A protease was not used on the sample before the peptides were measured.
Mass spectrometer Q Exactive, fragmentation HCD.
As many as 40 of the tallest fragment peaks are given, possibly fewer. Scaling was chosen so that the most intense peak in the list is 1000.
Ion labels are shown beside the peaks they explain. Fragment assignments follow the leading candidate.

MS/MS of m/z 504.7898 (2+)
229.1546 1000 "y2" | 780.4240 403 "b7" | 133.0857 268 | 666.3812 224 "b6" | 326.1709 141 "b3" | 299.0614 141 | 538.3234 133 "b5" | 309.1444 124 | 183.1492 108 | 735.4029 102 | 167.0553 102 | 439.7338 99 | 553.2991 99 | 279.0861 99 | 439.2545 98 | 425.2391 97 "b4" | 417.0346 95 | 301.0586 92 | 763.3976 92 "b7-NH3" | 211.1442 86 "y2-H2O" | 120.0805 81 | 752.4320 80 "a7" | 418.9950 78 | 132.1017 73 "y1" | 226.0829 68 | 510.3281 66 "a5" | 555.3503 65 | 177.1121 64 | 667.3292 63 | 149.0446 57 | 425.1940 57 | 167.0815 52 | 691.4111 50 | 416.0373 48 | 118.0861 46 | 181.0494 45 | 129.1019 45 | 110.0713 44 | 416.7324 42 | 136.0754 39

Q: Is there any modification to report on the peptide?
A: No reportable modification.

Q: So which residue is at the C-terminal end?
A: L/I, that is, leucine or isoleucine.

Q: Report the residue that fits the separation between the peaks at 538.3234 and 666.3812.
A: A difference of 128.0578 is observed; it matches glutamine (Q), residue mass 128.0586.

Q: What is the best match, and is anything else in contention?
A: LDPVLQNPL - 0.99

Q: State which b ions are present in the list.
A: b3, b4, b5, b6 and b7.